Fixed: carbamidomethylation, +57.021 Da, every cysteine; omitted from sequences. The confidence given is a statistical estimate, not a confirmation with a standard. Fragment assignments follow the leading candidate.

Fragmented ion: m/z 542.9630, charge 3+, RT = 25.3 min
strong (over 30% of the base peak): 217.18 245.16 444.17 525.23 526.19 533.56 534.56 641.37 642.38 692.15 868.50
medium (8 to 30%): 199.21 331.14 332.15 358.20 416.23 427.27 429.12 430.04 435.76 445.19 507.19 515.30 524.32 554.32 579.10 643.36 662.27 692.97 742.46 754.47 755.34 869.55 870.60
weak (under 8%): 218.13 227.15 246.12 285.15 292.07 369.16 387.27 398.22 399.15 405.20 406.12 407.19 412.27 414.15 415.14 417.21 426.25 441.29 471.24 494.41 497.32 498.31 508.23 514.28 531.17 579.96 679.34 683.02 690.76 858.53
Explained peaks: {"217.18": "a2", "245.16": "b2", "412.27": "y4", "471.24": "b4", "507.19": "y5-H2O", "525.23": "y5", "579.10": "y11^2", "662.27": "y6", "692.15": "y13^2"}
Best candidate: FPPEPNGILHIGHAK
Chance of being right: 99%
PTMs: none | Formula: C76H115N21O19 | Mass error: -0.4 ppm | Share of listed intensity explained: 27% | Cleavages seen: 5 of 14 | Protein: Glutamine--tRNA ligase (QARS1, P47897) | Species: Homo sapiens

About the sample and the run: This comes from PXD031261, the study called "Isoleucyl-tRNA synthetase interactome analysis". In terms of species, the sample is from Homo sapiens. Experimental condition: strain: HEK293T; material: cells; extract: anti-Flag affinity purification eluate, in-gel tryptic digest. For digestion, trypsin was used. Mass spectrometer Orbitrap Fusion Lumos, fragmentation CID. Fragment masses are of low resolution, good to about 0.5 m/z.